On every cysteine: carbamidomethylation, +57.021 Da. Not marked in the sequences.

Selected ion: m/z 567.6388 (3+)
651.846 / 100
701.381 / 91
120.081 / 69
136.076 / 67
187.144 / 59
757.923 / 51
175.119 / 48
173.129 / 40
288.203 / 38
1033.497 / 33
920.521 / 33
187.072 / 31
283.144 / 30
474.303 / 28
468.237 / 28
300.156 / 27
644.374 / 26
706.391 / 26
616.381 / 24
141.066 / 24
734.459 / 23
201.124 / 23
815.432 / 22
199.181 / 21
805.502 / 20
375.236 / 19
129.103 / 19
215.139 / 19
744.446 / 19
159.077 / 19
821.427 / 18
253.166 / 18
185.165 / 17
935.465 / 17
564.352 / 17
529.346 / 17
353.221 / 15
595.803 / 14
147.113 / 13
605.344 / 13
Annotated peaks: 175.119 is y1 | 288.203 is y2 | 375.236 is y3 | 474.303 is y4 | 605.344 is y5 | 706.391 is y6 | 821.427 is y7 | 1033.497 is y9 | 651.846 is y11(2+) | 701.381 is y12(2+) | 757.923 is y13(2+) | 815.432 is y14(2+) | 187.072 is b2 | 300.156 is b3 | 159.077 is a2 | 173.129 is internal SL-CO | 201.124 is internal SL
Best match: ADLVLRPDDTMVSLR - very high
Chemical formula: C72H125N21O24S | Calculated monoisotopic mass: 1699.8927 Da | Mass error: +1.1 ppm | Intensity explained: 51% | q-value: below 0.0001 | Precursor neutral mass: 1699.895 Da

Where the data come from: Peptides were generated by digestion with trypsin. Ions fragmented via HCD.